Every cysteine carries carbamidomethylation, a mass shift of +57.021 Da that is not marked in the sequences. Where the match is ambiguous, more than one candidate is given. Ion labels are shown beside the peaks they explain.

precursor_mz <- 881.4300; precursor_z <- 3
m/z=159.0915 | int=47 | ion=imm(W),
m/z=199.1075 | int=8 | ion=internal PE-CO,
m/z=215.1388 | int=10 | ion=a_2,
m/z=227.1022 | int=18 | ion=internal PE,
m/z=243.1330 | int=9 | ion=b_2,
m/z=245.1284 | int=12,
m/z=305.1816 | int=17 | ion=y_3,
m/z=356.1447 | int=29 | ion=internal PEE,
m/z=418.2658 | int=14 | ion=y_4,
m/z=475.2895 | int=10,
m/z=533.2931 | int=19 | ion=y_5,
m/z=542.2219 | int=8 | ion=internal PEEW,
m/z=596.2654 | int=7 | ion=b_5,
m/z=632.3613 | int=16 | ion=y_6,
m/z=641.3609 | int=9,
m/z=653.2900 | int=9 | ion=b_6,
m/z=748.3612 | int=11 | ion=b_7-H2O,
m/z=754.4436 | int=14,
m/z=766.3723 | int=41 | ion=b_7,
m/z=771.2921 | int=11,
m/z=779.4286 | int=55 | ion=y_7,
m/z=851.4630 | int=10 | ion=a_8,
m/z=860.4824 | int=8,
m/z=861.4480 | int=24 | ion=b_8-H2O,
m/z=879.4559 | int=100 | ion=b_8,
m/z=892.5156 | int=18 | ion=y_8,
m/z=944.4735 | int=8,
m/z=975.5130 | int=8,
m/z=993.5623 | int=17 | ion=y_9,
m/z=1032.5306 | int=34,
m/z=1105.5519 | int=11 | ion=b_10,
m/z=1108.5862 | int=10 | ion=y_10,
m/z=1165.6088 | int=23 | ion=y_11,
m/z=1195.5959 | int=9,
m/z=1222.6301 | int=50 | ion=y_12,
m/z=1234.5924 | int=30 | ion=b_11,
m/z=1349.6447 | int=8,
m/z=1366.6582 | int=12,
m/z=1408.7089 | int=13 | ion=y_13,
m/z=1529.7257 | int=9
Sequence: ELSEHGLIPEEWGGDTIFVDISAK
Estimated confidence: 0.90
Mods: none
Monoisotopic mass: 2641.2912 Da
Precursor mass error: -8.7 ppm
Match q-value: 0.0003
Species: Aquifex aeolicus
Neutral mass: 2641.268 Da
Residues whose order the peaks leave open: E1-L2, S3-H5, P9-E10, S22-K24

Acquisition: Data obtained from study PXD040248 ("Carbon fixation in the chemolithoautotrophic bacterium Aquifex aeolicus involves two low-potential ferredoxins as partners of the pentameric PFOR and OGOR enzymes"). Sample origin: Aquifex aeolicus. Sample details: strain: VF5; material: cells; medium: SME mineral medium with thiosulfate under H2/CO2; time: late exponential phase; extract: total protein extract (5% SDS), S-Trap digestion. Proteins were cut into peptides with trypsin. Recorded with HCD fragmentation (instrument: Q Exactive).